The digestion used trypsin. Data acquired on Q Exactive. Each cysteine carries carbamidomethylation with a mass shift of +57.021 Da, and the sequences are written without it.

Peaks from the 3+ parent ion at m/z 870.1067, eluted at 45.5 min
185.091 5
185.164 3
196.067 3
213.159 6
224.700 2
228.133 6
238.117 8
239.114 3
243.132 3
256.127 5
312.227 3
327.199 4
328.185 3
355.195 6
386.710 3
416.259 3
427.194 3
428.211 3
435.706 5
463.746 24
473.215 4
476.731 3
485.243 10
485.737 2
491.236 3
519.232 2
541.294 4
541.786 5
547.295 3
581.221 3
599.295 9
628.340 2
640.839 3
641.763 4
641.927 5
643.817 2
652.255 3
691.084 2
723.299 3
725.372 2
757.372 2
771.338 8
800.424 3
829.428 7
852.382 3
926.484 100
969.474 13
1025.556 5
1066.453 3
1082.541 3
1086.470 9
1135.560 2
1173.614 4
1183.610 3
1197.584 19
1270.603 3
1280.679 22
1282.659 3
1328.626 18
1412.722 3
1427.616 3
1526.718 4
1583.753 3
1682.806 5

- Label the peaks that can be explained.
  y4: 416.26
y5 +M: 547.30
y7^2 +PQ: 386.71
y8 +G: 829.43
y9 +P: 926.48
y9^2: 463.75
y10 +V: 1025.56
y12 +SA: 1183.61
y13 +P: 1280.68
y13^2: 640.84
y15 +DM: 1526.72
b2 +TH: 239.11
b4 +FS: 473.22
b7 +PSN: 771.34
b8^2 +V: 435.71
b9 +V: 969.47
b9^2: 485.24
b10^2 +L: 541.79
b11 +D: 1197.58
b11^2: 599.30
b12 +M: 1328.63
b15 +PSA: 1583.75
b16 +V: 1682.81
b8-NH3^2: 427.19
b9-NH3^2: 476.73
int. SP: 185.09
int. VL-CO: 185.16
int. VL: 213.16
int. PSA-H2O: 238.12
int. PSA: 256.13
int. VVL: 312.23
int. VLD: 328.19
int. PSAV: 355.20

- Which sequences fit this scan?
  THFSPSNVVLDMPSAVPGPQMGALR (near certain)

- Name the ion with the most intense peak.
  Assignment for m/z 926.484: y9, i.e. the last 9 residues (PGPQMGALR), charge 1+.

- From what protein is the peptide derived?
  Sulfhydryl oxidase (QSOX1, A0A8C0PUZ8), residues 531 to 555.

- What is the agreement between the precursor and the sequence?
  The calculated m/z equals 870.1052; accordingly, the error equals +1.7 ppm.